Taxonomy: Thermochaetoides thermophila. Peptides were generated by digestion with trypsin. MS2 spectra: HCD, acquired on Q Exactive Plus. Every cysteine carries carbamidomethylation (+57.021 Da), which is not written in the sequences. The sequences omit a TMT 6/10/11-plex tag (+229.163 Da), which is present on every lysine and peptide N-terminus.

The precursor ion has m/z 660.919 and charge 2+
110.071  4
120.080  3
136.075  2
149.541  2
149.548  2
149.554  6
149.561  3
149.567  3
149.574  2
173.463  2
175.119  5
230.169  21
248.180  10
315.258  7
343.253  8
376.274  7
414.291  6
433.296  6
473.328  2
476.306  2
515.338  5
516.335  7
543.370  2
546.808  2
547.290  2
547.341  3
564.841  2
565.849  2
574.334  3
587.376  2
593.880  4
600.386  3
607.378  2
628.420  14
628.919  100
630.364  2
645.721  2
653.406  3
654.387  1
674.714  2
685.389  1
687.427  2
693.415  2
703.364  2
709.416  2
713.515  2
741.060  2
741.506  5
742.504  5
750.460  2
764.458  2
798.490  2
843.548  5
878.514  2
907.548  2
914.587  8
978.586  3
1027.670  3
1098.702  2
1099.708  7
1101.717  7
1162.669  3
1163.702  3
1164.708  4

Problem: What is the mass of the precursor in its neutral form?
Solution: 1319.823 Da; that is (m/z − 1.00728) times 2.

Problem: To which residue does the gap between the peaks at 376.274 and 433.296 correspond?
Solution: The spacing of 57.022 matches glycine (G), whose residue mass is 57.021.

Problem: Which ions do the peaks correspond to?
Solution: {"376.274": "y1 +K", "433.296": "y2 +G", "693.415": "y4 +LM(+15.99)", "907.548": "y6 +TL", "978.586": "y7 +A", "343.253": "b1 +I", "414.291": "b2 +A", "515.338": "b3 +T", "628.420": "b4 +L", "741.506": "b5 +L", "516.335": "y3-CH4SO", "742.504": "y5-CH4SO", "843.548": "y6-CH4SO", "914.587": "y7-CH4SO", "315.258": "a1", "713.515": "a5", "628.919": "precursor-CH4SO^2", "230.169": "intact tag"}

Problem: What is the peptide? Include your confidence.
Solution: {"IATLLM(+15.99)GK": "99%"}